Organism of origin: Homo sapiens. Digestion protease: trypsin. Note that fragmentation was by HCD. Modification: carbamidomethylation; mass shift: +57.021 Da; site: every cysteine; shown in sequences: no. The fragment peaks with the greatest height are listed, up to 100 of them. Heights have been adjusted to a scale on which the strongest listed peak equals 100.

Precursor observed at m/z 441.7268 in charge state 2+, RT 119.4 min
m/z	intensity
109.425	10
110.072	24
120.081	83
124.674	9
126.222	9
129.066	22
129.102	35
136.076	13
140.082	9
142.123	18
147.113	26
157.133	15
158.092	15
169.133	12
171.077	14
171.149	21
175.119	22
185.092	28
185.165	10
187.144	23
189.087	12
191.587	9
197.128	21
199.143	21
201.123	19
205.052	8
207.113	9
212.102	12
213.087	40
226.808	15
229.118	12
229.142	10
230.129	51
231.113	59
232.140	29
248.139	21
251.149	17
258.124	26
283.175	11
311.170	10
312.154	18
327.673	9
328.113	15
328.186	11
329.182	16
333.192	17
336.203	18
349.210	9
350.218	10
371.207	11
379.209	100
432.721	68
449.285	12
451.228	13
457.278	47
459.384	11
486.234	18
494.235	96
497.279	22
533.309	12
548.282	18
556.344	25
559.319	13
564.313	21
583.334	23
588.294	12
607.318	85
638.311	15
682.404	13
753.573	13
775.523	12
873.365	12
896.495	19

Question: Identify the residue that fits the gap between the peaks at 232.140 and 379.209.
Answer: The residue matching the gap of 147.069 is phenylalanine (F), residue mass 147.068.

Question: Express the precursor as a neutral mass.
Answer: Mass (neutral) 881.439 Da, computed as (m/z − 1.00728) × 2.

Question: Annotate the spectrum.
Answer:
379.21  y3
494.24  y4
607.32  y5
120.08  imm F
432.72  p-H2O^2
232.14  y2
258.12  b2-H2O
175.12  y1
248.14  a2
486.23  b4-H2O
158.09  y1-NH3
371.21  b3-H2O

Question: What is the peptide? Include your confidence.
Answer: QFLDFGR [99%]

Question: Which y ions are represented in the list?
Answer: y1, y2, y3, y4 and y5.

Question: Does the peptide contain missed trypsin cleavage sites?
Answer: There are none.